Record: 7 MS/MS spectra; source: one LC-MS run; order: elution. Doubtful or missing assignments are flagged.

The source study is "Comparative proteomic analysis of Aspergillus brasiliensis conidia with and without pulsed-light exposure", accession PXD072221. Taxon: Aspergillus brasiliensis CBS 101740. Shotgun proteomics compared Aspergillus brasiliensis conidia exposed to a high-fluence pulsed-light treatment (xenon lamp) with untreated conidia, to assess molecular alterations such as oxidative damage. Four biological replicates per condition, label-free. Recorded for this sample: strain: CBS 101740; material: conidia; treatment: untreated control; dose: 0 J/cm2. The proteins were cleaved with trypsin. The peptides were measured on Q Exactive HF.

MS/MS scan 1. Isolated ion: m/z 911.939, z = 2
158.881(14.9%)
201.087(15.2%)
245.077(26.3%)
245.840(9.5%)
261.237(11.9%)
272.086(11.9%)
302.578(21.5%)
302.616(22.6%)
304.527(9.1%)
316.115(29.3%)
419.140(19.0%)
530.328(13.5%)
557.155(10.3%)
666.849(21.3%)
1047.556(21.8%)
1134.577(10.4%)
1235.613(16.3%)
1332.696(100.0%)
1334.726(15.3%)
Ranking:
1. SSDEAPTSSSETLAQALK picked at isotope +1 (confidence 60%)
Peak assignments: [(201.087, "internal EA"), (245.077, "internal DE"), (272.086, "b3-H2O"), (316.115, "internal DEA"), (419.140, "b4"), (530.328, "y5"), (666.849, "y13²⁺"), (1047.556, "y10"), (1332.696, "y13")]

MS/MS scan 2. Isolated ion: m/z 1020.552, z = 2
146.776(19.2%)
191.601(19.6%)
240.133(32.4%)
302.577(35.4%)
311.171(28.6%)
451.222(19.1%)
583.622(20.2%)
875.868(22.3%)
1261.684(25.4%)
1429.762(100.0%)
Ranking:
1. VEAPAAAPAPQLSGLQLYSR picked at isotope +1 (confidence 60%)
Peak assignments: [(240.133, "internal APA"), (311.171, "internal APAA"), (1261.684, "y11"), (1429.762, "y13")]

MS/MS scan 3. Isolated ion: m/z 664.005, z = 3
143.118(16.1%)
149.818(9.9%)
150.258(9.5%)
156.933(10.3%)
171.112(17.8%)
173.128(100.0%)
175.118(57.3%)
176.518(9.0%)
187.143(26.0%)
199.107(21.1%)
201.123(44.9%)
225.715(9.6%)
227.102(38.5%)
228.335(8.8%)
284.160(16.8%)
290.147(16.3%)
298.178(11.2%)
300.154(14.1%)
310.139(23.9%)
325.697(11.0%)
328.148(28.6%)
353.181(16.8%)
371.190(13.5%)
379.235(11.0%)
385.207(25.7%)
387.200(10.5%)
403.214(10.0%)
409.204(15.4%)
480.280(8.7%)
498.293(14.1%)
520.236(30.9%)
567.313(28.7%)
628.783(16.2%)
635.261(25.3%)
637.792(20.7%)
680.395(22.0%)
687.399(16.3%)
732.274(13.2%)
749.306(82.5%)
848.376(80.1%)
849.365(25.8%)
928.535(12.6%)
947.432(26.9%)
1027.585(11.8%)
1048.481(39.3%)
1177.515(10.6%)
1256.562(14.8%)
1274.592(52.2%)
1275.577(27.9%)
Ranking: no confident match

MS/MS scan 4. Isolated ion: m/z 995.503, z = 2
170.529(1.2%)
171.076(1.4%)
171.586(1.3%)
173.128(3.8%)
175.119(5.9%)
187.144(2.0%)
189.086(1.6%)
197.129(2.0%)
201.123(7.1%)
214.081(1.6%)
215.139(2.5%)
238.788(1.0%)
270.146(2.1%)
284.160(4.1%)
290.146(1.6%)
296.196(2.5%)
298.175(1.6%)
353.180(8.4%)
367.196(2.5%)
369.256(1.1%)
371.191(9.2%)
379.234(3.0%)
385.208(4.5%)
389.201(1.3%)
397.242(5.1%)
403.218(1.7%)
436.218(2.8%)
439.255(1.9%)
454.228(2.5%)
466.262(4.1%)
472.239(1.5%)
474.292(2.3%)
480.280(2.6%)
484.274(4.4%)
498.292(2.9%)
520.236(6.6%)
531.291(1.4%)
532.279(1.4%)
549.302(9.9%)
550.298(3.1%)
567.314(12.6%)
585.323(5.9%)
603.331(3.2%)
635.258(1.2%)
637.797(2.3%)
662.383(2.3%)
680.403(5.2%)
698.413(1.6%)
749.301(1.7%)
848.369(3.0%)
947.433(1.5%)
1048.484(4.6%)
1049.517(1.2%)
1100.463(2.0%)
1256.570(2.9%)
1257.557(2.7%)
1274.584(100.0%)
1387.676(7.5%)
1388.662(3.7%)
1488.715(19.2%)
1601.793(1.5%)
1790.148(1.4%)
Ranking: unknown

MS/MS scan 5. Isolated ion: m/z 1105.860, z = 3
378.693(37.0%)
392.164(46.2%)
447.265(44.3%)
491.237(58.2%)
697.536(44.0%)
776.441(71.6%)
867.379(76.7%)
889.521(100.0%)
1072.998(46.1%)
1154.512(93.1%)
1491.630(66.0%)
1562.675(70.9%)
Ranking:
1. IGINLHQIPVNC[Carbamidomethyl]PFM[Oxidation]ASSYSSLNFDGQMR picked at isotope +3 (confidence 80%)
2. IGINLHQIPVN[Deamidated]C[Carbamidomethyl]PFM[Oxidation]ASSYSSLNFDGQMR picked at isotope +2 (confidence 5%)
Protein: Catalase core domain-containing protein (ASPBRDRAFT_208500, A0A1L9UDN4)
Peak assignments, assuming the first: [(392.164, "internal PFM[Oxidation]"), (491.237, "y4"), (776.441, "b7"), (867.379, "y7"), (889.521, "b8"), (1154.512, "y10"), (1491.630, "y13"), (1562.675, "y14")]

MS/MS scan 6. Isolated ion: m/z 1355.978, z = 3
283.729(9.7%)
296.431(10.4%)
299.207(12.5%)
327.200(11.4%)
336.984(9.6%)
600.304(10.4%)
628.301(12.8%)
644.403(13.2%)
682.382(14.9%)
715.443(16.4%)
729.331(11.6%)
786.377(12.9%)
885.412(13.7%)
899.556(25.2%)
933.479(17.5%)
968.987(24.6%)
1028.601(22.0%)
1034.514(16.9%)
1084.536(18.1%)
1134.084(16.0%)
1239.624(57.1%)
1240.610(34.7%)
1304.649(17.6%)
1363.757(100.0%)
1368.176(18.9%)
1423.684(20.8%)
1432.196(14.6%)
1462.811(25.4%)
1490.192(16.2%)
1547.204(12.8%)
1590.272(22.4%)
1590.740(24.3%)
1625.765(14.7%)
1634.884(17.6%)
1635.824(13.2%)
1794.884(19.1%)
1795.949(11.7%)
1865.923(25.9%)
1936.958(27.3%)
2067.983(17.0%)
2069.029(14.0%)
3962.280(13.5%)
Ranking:
1. GVGIWDWASN[Deamidated]DQGAEPDVVMAAC[Carbamidomethyl]GDVPTHEALAATALLR picked at isotope +1 (confidence 55%)
2. GVGIWDWASNDQGAEPDVVMAAC[Carbamidomethyl]GDVPTHEALAATALLR picked at isotope +2 (confidence 30%)
3. GVGIWDWASNDQ[Deamidated]GAEPDVVMAAC[Carbamidomethyl]GDVPTHEALAATALLR picked at isotope +1 (confidence 5%)
Protein: Xylulose 5-phosphate/Fructose 6-phosphate phosphoketolase N-terminal domain-containing protein (ASPBRDRAFT_137379, A0A1L9U589)
Peak assignments, assuming the first: [(299.207, "a4"), (327.200, "b4"), (600.304, "a6"), (628.301, "b6"), (644.403, "y6"), (682.382, "y13²⁺"), (715.443, "y7"), (885.412, "b8"), (899.556, "y9"), (933.479, "y18²⁺"), (968.987, "y19²⁺"), (1028.601, "y10"), (1034.514, "y20²⁺"), (1239.624, "y24²⁺"), (1363.757, "y13"), (1368.176, "y27²⁺"), (1423.684, "y28-NH3²⁺"), (1432.196, "y28²⁺"), (1462.811, "y14"), (1547.204, "y30²⁺"), (1590.740, "y31²⁺"), (1634.884, "y16"), (1794.884, "y17"), (1865.923, "y18"), (1936.958, "y19"), (2067.983, "y20")]

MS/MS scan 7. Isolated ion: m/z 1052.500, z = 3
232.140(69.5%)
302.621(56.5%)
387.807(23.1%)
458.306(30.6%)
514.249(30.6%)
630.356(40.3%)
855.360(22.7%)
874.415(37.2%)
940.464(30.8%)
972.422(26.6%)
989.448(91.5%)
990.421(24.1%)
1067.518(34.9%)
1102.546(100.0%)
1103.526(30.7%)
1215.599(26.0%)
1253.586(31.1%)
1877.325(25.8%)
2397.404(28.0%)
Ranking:
1. VIEGDPEDLVGQTVDADGEILDEDGDLIGR picked at isotope +1 (confidence 55%)
2. VIEGDPEDLVGQ[Deamidated]TVDADGEILDEDGDLIGR (confidence 35%)
Protein: DUF6987 domain-containing protein (ASPBRDRAFT_130294, A0A1L9UDQ2)
Peak assignments, assuming the first: [(232.140, "y2"), (458.306, "y4"), (514.249, "b5"), (630.356, "y6"), (855.360, "b8"), (874.415, "y8"), (972.422, "y9-NH3"), (989.448, "y9"), (1067.518, "b10"), (1102.546, "y10"), (1215.599, "y11")]